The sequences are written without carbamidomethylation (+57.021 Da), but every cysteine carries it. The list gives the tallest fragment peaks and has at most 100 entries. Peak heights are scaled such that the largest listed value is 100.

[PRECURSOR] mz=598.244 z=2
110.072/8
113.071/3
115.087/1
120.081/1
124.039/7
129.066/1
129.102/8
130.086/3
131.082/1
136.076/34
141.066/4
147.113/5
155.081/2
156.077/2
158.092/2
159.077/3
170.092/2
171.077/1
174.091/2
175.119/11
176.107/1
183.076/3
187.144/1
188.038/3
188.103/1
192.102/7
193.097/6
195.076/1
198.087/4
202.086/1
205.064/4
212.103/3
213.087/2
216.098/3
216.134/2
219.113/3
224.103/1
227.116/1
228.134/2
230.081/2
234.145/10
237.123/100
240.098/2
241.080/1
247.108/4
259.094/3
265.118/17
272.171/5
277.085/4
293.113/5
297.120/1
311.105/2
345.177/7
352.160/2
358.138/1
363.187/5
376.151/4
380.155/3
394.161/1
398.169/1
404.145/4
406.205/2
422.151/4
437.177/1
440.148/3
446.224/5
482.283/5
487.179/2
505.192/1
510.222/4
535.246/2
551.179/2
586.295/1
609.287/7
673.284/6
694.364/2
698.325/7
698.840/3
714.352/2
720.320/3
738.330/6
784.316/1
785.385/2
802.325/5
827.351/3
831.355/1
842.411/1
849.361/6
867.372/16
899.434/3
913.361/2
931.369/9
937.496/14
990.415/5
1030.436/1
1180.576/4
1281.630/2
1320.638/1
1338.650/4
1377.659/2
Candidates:
#1 TYEEYM(ox)ESK - confident, 99%
Matched intensity: 58%
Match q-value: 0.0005
Measured neutral mass: 1194.473 Da
Stretches of unproven order: T1-Y2
Peak annotations:
129.102 y_1-H2O
130.086 y_1-NH3
136.076 Y immonium
147.113 y_1
216.134 y_2-H2O
234.145 y_2
237.123 a_2
241.080 int(EE-H2O)
247.108 b_2-H2O
259.094 int(EE)
265.118 b_2
277.085 int(M(ox)E)
293.113 int(YE)
311.105 int(YM(ox))
345.177 y_3-H2O
363.187 y_3
376.151 b_3-H2O
394.161 b_3
440.148 int(EYM(ox))
446.224 y_4-CH4SO
505.192 b_4-H2O
510.222 y_4
609.287 y_5-CH4SO
673.284 y_5
738.330 y_6-CH4SO
784.316 y_6-H2O
802.325 y_6
867.372 y_7-CH4SO
913.361 y_7-H2O
931.369 y_7
1030.436 y_8-CH4SO

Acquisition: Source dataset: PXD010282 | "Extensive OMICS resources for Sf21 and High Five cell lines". The study's record names Spodoptera frugiperda and Trichoplusia ni. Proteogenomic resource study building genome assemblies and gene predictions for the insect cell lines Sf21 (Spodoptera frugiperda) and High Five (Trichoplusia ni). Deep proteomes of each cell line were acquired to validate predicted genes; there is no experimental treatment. Recorded for this sample: strain: Sf21; material: cells; extract: tryptic peptides, high pH reversed-phase prefractionated; method: MaxQuant Andromeda peak list, HCD FTMS. Digest: trypsin. Multiply charged fragments may be listed at their singly charged m/z, since the data were charge-deconvoluted.